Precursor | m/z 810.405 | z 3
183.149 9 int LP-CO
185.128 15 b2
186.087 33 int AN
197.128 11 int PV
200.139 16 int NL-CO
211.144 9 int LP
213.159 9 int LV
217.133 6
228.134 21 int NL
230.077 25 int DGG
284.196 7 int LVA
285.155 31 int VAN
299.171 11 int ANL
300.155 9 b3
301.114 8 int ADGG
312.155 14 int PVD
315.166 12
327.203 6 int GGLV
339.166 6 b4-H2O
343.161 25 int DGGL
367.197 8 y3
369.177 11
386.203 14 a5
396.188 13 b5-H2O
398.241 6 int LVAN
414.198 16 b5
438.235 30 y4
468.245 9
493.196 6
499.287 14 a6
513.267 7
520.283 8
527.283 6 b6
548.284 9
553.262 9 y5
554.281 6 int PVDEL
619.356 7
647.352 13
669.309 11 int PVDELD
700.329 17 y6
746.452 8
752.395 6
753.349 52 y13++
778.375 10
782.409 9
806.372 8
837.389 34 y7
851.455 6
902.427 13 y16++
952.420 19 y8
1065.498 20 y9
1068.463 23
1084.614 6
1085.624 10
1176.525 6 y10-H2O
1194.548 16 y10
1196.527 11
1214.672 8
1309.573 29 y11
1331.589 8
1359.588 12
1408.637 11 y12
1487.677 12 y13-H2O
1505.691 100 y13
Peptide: LADGGLVANLPVDELDHFDAGYK
Reliability: secure
PTMs: none | Molecular formula: C109H165N27O36 | Backbone bonds with an ion: 16 of 22 | Source protein: PNPLA domain-containing protein (CT1556, Q8KC70) | Position in protein: 189-211 | Stretches of unproven order: L1-A2, A8-L10, G21-K23

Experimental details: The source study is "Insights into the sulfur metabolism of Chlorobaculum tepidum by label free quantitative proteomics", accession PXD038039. Taxon: Chlorobaculum tepidum TLS. The sample: material: whole cell lysate; time: 20 hours post incubation. Protease used: trypsin. MS2 fragmentation method: HCD.